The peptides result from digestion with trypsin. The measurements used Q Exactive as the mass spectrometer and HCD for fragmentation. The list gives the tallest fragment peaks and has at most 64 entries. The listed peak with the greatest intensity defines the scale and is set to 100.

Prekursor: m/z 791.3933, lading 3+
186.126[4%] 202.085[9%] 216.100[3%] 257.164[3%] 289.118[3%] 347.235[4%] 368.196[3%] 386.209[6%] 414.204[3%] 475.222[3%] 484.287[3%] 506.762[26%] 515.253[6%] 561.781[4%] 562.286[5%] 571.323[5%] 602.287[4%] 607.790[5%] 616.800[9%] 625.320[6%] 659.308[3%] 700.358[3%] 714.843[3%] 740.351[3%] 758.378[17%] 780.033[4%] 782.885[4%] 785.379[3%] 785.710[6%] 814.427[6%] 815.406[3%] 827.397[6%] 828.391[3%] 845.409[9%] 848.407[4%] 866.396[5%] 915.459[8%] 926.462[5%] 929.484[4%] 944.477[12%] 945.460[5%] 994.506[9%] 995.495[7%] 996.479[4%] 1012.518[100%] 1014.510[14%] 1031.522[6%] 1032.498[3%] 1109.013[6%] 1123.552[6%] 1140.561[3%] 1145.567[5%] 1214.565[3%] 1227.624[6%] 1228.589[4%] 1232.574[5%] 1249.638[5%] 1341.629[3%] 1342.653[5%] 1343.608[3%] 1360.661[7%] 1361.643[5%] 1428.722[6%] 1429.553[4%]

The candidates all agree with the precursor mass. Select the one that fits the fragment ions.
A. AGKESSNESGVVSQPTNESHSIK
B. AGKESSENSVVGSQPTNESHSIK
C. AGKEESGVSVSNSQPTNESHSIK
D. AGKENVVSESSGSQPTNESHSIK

C, AGKEESGVSVSNSQPTNESHSIK.

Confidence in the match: high
Peak identities: 186.126 internal-GK, 202.085 internal-SN, 216.100 internal-SQ, 257.164 b3, 289.118 internal-SNS, 347.235 y3, 368.196 b4-18, 386.209 b4, 414.204 b9-18^2, 484.287 y4, 506.762 y9^2, 515.253 b5, 561.781 y10-18^2, 562.286 y10-17^2, 571.323 y5, 602.287 b6, 607.790 b13-18^2, 616.800 b13^2, 659.308 b7, 700.358 y6, 714.843 y13^2, 740.351 b8-18, 758.378 b8, 785.379 p-18^3, 785.710 p-17^3, 814.427 y7, 827.397 b9-18, 828.391 b17-17^2, 845.409 b9, 848.407 y16-18^2, 915.459 y8, 926.462 b10-18, 944.477 b10, 994.506 y9-18, 995.495 y9-17, 1012.518 y9, 1031.522 b11, 1123.552 y10-17, 1140.561 y10, 1145.567 b12, 1214.565 b13-18, 1227.624 y11, 1232.574 b13, 1341.629 y12, 1342.653 b14-18, 1343.608 b14-17, 1360.661 b14